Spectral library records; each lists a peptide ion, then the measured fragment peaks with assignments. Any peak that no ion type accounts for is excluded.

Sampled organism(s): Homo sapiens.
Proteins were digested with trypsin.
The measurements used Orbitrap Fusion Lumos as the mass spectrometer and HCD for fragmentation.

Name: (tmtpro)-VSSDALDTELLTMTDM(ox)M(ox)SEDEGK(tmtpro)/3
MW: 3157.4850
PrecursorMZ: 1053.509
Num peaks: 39
215.139 80 int. LT
231.098 90 int. TE
295.078 66 int. M(ox)M(ox)
364.117 59 int. TDM(ox)
404.283 269 b1
451.321 267 y1
508.342 659 y2
578.348 62 b3
619.374 115 y3-H2O
637.385 372 y3
693.374 403 b4
752.412 459 y4
764.412 999 b5
863.443 71 y5-H2O
877.496 638 b6
881.454 267 y5
950.476 86 y6-H2O
968.487 518 y6
992.523 660 b7
1051.524 132 y7-CH4SO
1075.561 124 b8-H2O
1093.571 180 b8
1115.523 116 y7
1194.618 67 a9
1198.559 140 y8-CH4SO
1204.603 143 b9-H2O
1222.614 873 b9
1262.560 76 y8
1313.588 176 y9-CH4SO
1335.699 455 b10
1377.588 70 y9
1414.635 217 y10-CH4SO
1448.782 226 b11
1478.634 99 y10
1531.819 120 b12-H2O
1545.676 95 y11-CH4SO
1549.829 80 b12
1609.671 60 y11
1646.725 89 y12-CH4SO
Chance of being right: 90%

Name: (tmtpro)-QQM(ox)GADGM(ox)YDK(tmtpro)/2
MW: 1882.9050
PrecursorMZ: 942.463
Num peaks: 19
305.214 134 tag ion
405.279 93 a1
433.273 244 b1
451.320 404 y1
533.337 84 a2
561.332 144 b2
566.348 95 y2
644.369 88 b3-CH4SO
701.390 55 b4-CH4SO
729.411 108 y3
812.443 47 y4-CH4SO
869.468 296 y5-CH4SO
887.457 226 b6-CH4SO
910.462 999 precursor-CH4SO 2+
933.475 378 y5
951.453 154 b6
1112.556 85 y8-CH4SO
1369.602 140 b10-CH4SO
1387.645 72 y10-CH4SO
Chance of being right: 99%

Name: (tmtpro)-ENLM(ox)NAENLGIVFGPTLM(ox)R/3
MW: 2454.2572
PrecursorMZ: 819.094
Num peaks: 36
120.081 75 Imm-F
158.092 60 y1-NH3
175.119 122 y1
285.156 91 int. NLG
315.130 107 int. NAE
429.173 60 int. NAEN
434.258 142 b1
548.300 389 b2
569.341 275 y5-CH4SO
626.362 665 y6-CH4SO
633.339 224 y5
633.391 132 a3
661.385 918 b3
690.360 636 y6
744.422 120 b4-CH4SO
773.430 947 y7-CH4SO
808.420 675 b4
837.429 666 y7
858.465 86 b5-CH4SO
872.499 909 y8-CH4SO
922.463 331 b5
929.501 84 b6-CH4SO
936.497 531 y8
985.583 224 y9-CH4SO
993.500 315 b6
1042.604 999 y10-CH4SO
1049.581 110 y9
1058.545 100 b7-CH4SO
1106.602 508 y10
1122.542 320 b7
1155.688 129 y11-CH4SO
1236.587 224 b8
1269.732 194 y12-CH4SO
1333.732 72 y12
1398.776 82 y13-CH4SO
1406.691 123 b10
Chance of being right: 99%

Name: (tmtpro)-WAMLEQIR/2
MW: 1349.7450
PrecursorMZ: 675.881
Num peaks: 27
158.093 234 y1-NH3
175.119 921 y1
271.177 211 y2-NH3
288.203 162 y2
305.215 230 tag ion
371.193 132 int. LEQ
398.251 76 y3-H2O
399.235 122 y3-NH3
416.262 726 y3
445.212 93 int. AMLE
463.300 259 a1
491.295 539 b1
502.234 58 int. MLEQ
545.305 145 y4
562.332 544 b2
658.388 174 y5
665.377 57 a3
667.371 58 precursor-NH3 2+
693.372 999 b3
778.462 81 a4
789.429 339 y6
806.457 583 b4
860.466 895 y7
907.505 75 a5
935.499 809 b5
1035.562 87 a6
1063.558 498 b6
Chance of being right: 99%

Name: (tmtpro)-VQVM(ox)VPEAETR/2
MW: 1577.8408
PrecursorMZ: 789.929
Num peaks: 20
175.119 377 y1
259.140 192 y2-NH3
276.167 900 y2
305.214 322 tag ion
376.288 357 a1
404.284 999 b1
476.246 388 y4
532.343 424 b2
603.416 640 a3
631.411 257 b3
702.342 372 y6
714.447 259 b4-CH4SO
757.929 524 precursor-CH4SO 2+
778.448 279 b4
801.412 198 y7
813.516 322 b5-CH4SO
877.513 179 b5
884.449 293 y8-CH4SO
983.518 101 y9-CH4SO
1111.576 235 y10-CH4SO
Chance of being right: 99%